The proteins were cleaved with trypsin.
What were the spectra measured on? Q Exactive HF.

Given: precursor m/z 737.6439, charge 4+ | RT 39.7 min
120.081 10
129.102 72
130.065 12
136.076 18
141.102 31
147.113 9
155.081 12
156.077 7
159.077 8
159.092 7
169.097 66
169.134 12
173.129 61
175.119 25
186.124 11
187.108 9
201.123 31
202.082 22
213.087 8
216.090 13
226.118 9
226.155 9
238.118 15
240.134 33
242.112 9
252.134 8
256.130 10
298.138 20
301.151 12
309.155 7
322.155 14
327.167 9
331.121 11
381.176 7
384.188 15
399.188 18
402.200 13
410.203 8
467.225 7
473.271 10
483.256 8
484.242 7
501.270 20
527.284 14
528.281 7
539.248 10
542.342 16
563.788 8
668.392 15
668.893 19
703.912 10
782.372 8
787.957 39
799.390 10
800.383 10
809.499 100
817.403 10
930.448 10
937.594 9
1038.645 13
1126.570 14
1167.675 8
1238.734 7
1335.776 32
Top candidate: SLSNVTSQPASATEPAAPAETKPAVAAPKR
Probability correct: 90%
Elemental formula: C126H211N37O44
Matched intensity: 70%
Bonds covered: 14 of 29
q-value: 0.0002
Residues whose order the peaks leave open: S1-L2, S3-N4, T6-Q8, P9-E14, P15-A16, P23-V25, A26-K29
Fragment ions: internal PA-CO = 141.102, internal AS = 159.077, internal PA = 169.097, a2 = 173.129, y1 = 175.119, b2 = 201.123, internal SN = 202.082, internal QP = 226.118, internal KP = 226.155, internal PAS-H2O = 238.118, internal PAA = 240.134, internal PAS = 256.130, internal EPA = 298.138, internal SNV = 301.151, internal PASA = 327.167, b4-H2O = 384.188, internal ATEP = 399.188, b4 = 402.200, a5 = 473.271, b5-H2O = 483.256, b5-NH3 = 484.242, b5 = 501.270, internal PAETK = 527.284, y5 = 542.342, y13^2 = 668.392, y13^2 13C = 668.893, y14^2 = 703.912, y16^2 = 787.957, b8-H2O = 799.390, b8-NH3 = 800.383, y8 = 809.499, b8 = 817.403, y9 = 937.594, y10 = 1038.645, y11 = 1167.675, y12 = 1238.734, y13 = 1335.776